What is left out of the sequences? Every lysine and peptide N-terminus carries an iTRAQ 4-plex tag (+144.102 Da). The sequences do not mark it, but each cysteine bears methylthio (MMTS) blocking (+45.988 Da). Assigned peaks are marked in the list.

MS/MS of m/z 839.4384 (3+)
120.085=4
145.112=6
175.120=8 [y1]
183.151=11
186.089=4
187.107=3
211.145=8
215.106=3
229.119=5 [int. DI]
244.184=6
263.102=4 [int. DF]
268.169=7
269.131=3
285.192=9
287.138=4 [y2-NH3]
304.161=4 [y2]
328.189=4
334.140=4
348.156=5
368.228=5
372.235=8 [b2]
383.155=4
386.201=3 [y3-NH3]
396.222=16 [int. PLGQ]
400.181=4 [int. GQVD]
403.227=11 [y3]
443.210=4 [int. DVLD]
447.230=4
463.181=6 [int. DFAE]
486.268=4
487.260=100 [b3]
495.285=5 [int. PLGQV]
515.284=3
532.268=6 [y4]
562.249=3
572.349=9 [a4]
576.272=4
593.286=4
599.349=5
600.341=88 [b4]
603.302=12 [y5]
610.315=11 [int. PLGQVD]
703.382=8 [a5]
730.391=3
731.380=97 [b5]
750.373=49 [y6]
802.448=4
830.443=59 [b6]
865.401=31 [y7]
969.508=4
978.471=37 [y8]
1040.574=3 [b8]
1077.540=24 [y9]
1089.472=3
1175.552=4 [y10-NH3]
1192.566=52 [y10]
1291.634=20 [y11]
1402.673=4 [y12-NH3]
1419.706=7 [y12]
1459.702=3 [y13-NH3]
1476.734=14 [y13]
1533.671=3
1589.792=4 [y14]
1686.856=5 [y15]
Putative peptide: VQDIMVPLGQVDVLDFAEVER
Certainty: 99%
Mods: only the fixed ones; Calculated mass: 2515.3114 Da; Precursor mass error: -7.2 ppm; Matched intensity: 85%; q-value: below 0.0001; Protein: CBS domain-containing protein (DN052_15490, A0A2W1KKT3); Protein's organism: Acidithiobacillus ferrooxidans; Order taken from the database: V1-Q2

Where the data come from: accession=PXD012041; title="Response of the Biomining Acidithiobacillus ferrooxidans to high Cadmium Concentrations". In terms of species, the sample is from Acidithiobacillus ferrooxidans ATCC 53993. The study asks how the biomining acidophile Acidithiobacillus ferrooxidans ATCC 53993 copes with high cadmium concentrations. Cells grown without cadmium, cells adapted to 100 mM CdSO4 and cells given a 60 min shock in 75 mM CdSO4 were compared by iTRAQ 4-plex quantitative proteomics. The three labelled samples were pooled into one mix, which was injected three times as technical replicates. The proteins underwent trypsin digestion. Run on TripleTOF 5600.